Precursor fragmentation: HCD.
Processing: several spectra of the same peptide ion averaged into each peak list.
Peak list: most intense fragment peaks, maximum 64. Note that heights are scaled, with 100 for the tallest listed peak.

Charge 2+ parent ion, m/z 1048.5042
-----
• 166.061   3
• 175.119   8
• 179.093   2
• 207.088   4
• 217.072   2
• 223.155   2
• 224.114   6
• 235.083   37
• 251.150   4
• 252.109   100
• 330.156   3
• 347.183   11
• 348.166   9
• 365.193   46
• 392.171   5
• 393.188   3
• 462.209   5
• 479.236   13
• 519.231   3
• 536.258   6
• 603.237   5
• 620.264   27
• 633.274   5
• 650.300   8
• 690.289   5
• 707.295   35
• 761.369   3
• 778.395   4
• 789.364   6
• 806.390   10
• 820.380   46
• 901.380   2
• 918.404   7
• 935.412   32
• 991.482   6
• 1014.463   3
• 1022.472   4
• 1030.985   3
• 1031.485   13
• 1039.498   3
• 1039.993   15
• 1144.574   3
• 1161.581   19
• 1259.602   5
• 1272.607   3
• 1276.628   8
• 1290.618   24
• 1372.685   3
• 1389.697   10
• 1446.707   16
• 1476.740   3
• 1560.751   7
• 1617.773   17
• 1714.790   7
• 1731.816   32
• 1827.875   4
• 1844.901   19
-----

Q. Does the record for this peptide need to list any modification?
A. Yes. Modification entry: carbamidomethylation on C18.

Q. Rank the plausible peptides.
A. NHLNGNGVEIIDISPMGC(+57.02)R
Probability: 0.99

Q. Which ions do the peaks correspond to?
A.
175.119  y1
392.171  y3
620.264  y5
820.380  y7
1290.618  y11
1446.707  y13
1560.751  y14
1617.773  y15
1731.816  y16
1844.901  y17
991.482  y18²⁺
252.109  b2
365.193  b3
479.236  b4
536.258  b5
650.300  b6
806.390  b8
1276.628  b12
1476.740  b14
603.237  y5-NH3
1272.607  y11-H2O
1714.790  y16-NH3
1827.875  y17-NH3
235.083  b2-NH3
347.183  b3-H2O
348.166  b3-NH3
462.209  b4-NH3
519.231  b5-NH3
633.274  b6-NH3
690.289  b7-NH3
789.364  b8-NH3
918.404  b9-NH3
1031.485  b10-NH3
1144.574  b11-NH3
1259.602  b12-NH3
1372.685  b13-NH3
778.395  b15-H2O²⁺
224.114  a2
1039.498  parent-H2O²⁺
1039.993  parent-NH3²⁺
223.155  int HL-CO
251.150  int HL